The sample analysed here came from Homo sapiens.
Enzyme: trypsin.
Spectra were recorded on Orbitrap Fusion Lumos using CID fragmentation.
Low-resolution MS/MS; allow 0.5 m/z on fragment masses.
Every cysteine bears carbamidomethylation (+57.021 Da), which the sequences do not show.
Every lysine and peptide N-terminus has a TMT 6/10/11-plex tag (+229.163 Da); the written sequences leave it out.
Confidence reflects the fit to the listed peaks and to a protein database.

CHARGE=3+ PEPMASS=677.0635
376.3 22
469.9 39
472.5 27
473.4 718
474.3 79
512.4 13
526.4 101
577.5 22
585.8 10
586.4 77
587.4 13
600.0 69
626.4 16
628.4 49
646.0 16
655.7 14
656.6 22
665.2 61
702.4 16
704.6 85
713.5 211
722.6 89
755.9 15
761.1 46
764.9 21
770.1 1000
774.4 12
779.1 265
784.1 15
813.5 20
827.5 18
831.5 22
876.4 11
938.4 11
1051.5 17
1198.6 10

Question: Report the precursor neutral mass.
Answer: 2028.169 Da, found by subtracting 1.00728 from the m/z and multiplying the difference by 3.

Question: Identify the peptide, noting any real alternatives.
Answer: HLTVEELFGTSLPK, probability 99%

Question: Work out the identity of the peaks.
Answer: 376.3 [y1] | 469.9 [b6++] | 473.4 [y2] | 474.3 [y2 isotope] | 526.4 [b7++] | 586.4 [y3] | 587.4 [y3 isotope] | 600.0 [b8++] | 628.4 [b9++] | 713.5 [b11-H2O++] | 722.6 [b11++] | 770.1 [b12-H2O++] | 779.1 [b12++] | 831.5 [y6]